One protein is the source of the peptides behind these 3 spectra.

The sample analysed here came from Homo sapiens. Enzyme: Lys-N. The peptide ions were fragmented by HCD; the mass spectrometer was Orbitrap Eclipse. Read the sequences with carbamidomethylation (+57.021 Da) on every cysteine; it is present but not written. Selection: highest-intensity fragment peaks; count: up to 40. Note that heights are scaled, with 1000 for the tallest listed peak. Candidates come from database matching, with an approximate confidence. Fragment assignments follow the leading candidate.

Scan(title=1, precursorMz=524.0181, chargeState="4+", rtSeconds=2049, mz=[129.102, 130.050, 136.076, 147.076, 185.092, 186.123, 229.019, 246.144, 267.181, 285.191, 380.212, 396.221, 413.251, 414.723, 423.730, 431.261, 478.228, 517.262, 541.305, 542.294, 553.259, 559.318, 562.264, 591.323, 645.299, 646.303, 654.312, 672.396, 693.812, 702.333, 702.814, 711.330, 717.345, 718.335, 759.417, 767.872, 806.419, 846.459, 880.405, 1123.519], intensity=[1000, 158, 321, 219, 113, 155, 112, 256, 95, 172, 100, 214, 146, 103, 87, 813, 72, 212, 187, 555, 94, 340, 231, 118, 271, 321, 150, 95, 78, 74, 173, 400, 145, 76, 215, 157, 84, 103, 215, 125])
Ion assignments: 147.076 -> y1; 246.144 -> y2; 431.261 -> y4; 559.318 -> y5; 672.396 -> y6; 517.262 -> b5; 646.303 -> b6; 717.345 -> b7; 880.405 -> b8; 1123.519 -> b10; 562.264 -> b10²⁺; 654.312 -> b12²⁺; 711.330 -> b13²⁺; 767.872 -> b14²⁺; 130.050 -> y1-NH3; 413.251 -> y4-H2O; 542.294 -> y5-NH3; 553.259 -> b10-H2O²⁺; 645.299 -> b12-H2O²⁺; 702.814 -> b13-NH3²⁺; 185.092 -> internal PS; 186.123 -> internal GK; 285.191 -> internal GKV; 478.228 -> internal AYKD; 136.076 -> Y immonium
Hits:
1) KTATDEAYKDPSNLQGKVQ [confident, 99%]

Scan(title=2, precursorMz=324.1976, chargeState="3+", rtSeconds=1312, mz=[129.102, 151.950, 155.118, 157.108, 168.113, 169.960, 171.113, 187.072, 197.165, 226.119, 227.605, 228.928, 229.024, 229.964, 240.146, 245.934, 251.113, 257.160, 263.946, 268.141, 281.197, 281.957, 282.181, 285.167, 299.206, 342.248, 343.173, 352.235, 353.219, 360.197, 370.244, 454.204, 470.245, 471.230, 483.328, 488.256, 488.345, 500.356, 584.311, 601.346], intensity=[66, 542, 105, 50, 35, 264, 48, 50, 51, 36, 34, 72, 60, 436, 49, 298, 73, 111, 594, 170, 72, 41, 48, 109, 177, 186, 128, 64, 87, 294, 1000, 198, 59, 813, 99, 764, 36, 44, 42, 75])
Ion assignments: 360.197 -> y3; 488.256 -> y4; 601.346 -> y5; 299.206 -> b3; 370.244 -> b4; 483.328 -> b5; 187.072 -> y2-NH3; 343.173 -> y3-NH3; 470.245 -> y4-H2O; 471.230 -> y4-NH3; 584.311 -> y5-NH3; 168.113 -> b2-H2O; 281.197 -> b3-H2O; 282.181 -> b3-NH3; 352.235 -> b4-H2O; 353.219 -> b4-NH3; 342.248 -> a4; 171.113 -> internal GL; 285.167 -> internal QR
Hits:
1) KGLALQRQG [confident, 99%]

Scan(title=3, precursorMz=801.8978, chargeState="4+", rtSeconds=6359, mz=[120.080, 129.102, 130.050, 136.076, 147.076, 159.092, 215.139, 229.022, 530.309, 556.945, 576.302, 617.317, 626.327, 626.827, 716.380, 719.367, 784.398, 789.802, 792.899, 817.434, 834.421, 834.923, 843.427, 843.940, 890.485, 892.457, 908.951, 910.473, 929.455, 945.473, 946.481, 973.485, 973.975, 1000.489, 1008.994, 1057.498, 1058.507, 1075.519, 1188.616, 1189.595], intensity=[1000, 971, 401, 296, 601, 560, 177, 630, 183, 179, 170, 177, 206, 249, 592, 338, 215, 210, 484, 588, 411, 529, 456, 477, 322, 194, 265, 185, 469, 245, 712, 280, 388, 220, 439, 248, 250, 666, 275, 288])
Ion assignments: 147.076 -> y1; 530.309 -> y4; 716.380 -> y5; 817.434 -> y6; 946.481 -> y7; 1075.519 -> y8; 1188.616 -> y9; 890.485 -> b8; 626.327 -> b11²⁺; 719.367 -> b12²⁺; 792.899 -> b13²⁺; 843.427 -> b14²⁺; 908.951 -> b15²⁺; 973.485 -> b16²⁺; 1008.994 -> b17²⁺; 130.050 -> y1-NH3; 929.455 -> y7-NH3; 1057.498 -> y8-H2O; 1058.507 -> y8-NH3; 617.317 -> b11-H2O²⁺; 784.398 -> b13-NH3²⁺; 834.421 -> b14-H2O²⁺; 834.923 -> b14-NH3²⁺; 1000.489 -> b17-NH3²⁺; 120.080 -> F immonium; 136.076 -> Y immonium; 159.092 -> W immonium; 626.827 -> b11²⁺ 13C
Hits:
1) KSFRVASNPYTWFTMEALEETWRNLQ [confident, 99%]

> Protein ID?
Spectrin alpha chain, non-erythrocytic 1 (SPTAN1, Q13813).